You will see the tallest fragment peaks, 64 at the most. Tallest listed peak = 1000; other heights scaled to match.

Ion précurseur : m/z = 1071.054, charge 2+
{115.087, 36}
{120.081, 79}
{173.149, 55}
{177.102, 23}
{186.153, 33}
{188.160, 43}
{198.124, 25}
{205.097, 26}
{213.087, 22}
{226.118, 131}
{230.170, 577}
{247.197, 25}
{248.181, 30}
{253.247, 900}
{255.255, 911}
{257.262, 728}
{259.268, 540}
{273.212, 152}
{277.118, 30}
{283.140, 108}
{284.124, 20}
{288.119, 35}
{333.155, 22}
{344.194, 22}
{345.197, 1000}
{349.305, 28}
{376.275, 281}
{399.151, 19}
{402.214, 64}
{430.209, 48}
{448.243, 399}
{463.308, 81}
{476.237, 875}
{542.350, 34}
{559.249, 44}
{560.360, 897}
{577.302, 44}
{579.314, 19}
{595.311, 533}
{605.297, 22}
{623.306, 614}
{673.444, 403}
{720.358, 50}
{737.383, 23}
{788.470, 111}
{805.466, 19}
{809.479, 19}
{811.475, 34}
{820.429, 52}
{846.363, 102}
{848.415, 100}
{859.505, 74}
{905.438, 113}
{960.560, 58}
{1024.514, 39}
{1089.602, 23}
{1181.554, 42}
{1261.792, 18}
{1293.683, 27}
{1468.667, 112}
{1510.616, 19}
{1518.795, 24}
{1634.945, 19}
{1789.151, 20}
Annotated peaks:
345.197  b(1)
560.360  y(3)
476.237  b(2)
623.306  b(3)
230.170  tag ion
595.311  a(3)
673.444  y(4)
448.243  a(2)
376.275  y(1)
226.118  PQ internal
905.438  b(6)
1468.667  b(11)
788.470  y(5)
283.140  PQG internal
848.415  b(5)
463.308  y(2)
120.081  imm(F)
859.505  y(6)
960.560  y(7)
720.358  b(4)
430.209  FPQG internal
559.249  PQGFE internal
1181.554  b(8)
288.119  TAD internal
542.350  y(3)-H2O
277.118  FE internal
1293.683  y(10)
205.097  GF internal
198.124  PQ-CO internal
1518.795  y(12)
177.102  GF-CO internal
1089.602  y(8)
605.297  b(3)-H2O
333.155  QGF internal
Best candidate: (tmt)-DMFPQGFETADLPSK(tmt), probability 0.99
Modified residues: a TMT 6/10/11-plex tag on the N-terminus and a TMT 6/10/11-plex tag on K15; Elemental formula: C91[13C]8H151N19[15N]2O29S; Theoretical neutral mass: 2140.0916 Da; Intensity explained: 63%; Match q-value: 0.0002; From protein: thioredoxin-dependent peroxiredoxin (KIW84_072235, A0A9D4ZWX1); Neutral mass: 2140.093 Da

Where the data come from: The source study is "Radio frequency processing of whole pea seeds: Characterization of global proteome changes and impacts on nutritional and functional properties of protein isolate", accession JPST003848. The specimen is from Lathyrus oleraceus subsp. oleraceus. Sample conditions: material: seed protein isolate. The proteins had been digested by trypsin. Instrument of acquisition: Q Exactive.